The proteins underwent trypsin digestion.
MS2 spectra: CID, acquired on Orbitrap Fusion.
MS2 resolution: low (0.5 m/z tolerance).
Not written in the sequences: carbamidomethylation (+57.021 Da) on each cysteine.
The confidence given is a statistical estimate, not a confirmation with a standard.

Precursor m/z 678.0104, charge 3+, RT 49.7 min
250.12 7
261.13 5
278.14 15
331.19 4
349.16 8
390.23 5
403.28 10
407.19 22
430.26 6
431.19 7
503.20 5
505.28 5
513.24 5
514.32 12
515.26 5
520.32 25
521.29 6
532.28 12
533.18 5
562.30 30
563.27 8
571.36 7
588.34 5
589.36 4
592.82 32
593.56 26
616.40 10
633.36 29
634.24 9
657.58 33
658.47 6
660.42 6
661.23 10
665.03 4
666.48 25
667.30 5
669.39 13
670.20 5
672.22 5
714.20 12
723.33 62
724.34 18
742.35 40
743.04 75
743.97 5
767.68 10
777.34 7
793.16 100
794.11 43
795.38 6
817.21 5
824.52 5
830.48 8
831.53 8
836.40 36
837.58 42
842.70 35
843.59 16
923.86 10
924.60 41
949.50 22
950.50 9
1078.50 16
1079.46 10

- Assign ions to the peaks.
  349.16	b3
430.26	b4-18
431.19	b4-17
532.28	b5-17
533.18	b5-17 13C
562.30	y15^3
588.34	b6-18
592.82	y10^2
616.40	y16^3
657.58	y11^2
660.42	b13-18^2
669.39	b13^2
672.22	parent-18^3
714.20	y12^2
742.35	y13^2
793.16	y14^2
824.52	y6-18
830.48	b8-18
923.86	y16^2

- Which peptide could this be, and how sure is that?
  QGYVTGLEPGTSFSYNRR (very high, 99%)

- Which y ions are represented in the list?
  y10, y11, y12, y13, y14, y15 and y16.

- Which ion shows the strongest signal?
  m/z 793.16 is identified as y14^2, representing the last 14 residues (TGLEPGTSFSYNRR), charge 2+.

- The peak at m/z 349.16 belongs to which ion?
  The m/z 349.16 peak is b3, meaning the first 3 residues (QGY), charge 1+.

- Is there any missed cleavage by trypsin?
  The chain stayed uncut after R17, which makes 1.